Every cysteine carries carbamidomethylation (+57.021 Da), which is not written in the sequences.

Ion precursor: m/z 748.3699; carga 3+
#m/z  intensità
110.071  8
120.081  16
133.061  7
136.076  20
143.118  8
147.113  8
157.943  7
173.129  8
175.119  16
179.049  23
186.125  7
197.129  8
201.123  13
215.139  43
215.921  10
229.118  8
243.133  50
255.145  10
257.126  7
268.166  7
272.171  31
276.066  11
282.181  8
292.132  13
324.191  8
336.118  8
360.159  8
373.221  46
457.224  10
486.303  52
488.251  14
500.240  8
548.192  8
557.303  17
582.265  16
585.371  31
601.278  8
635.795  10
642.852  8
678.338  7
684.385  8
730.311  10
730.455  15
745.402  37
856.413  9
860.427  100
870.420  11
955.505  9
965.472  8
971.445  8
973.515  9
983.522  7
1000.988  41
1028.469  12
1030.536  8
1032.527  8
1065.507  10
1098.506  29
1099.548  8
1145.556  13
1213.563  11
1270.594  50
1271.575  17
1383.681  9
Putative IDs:
- LEASRPESLDDGIDCVITPR, 0.99
Chemical formula: C93H155N27O35S
Calculated monoisotopic mass: 2242.0900 Da
Mass error: -0.9 ppm
Explained intensity: 64%
Bonds covered: 16 of 19
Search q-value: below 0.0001
Labelled peaks: 173.13 -> int SL-CO, 175.12 -> y1, 201.12 -> int SL, 215.14 -> a2, 229.12 -> int LD, 243.13 -> b2, 255.15 -> y2-NH3, 272.17 -> y2, 276.07 -> int DC, 373.22 -> y3, 486.30 -> y4, 557.30 -> b5, 585.37 -> y5, 635.80 -> b12++, 678.34 -> y12-H2O++, 745.40 -> y6, 860.43 -> y7, 870.42 -> b8, 955.51 -> y8-H2O, 965.47 -> y17++, 973.52 -> y8, 983.52 -> b9, 1000.99 -> y18++, 1030.54 -> y9, 1065.51 -> y19++, 1145.56 -> y10, 1213.56 -> b11, 1270.59 -> b12, 1383.68 -> b13

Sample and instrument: The proteins had been digested by trypsin. MS2 fragmentation method: HCD.